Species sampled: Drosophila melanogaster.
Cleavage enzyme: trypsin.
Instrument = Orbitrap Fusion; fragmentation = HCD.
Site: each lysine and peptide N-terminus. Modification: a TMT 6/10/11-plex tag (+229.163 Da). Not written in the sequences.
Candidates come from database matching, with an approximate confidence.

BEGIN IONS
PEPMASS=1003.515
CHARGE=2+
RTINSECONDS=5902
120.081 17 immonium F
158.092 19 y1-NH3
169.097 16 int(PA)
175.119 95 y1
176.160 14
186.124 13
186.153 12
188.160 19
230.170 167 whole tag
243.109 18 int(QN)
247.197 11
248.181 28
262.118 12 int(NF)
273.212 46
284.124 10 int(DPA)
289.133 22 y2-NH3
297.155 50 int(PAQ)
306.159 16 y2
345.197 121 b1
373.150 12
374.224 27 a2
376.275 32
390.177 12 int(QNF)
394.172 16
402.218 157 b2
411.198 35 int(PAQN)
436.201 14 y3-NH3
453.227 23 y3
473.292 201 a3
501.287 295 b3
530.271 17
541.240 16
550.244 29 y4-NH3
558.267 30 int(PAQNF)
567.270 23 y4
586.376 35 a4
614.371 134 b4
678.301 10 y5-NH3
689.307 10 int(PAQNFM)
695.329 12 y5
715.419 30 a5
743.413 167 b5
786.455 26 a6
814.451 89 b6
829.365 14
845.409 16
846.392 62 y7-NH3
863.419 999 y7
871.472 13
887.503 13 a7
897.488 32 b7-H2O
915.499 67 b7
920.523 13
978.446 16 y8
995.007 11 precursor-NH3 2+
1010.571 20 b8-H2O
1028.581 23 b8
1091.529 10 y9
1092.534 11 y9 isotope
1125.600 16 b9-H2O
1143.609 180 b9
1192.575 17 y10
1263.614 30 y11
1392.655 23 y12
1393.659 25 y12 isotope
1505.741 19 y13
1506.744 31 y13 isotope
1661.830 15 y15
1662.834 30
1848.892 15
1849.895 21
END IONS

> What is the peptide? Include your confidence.
DGVIEATLDPAQNFMR
Conf.: high

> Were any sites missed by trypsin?
None present.

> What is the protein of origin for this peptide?
Probable 26S proteasome non-ATPase regulatory subunit 3 (Rpn3, P25161), residues 405 to 420.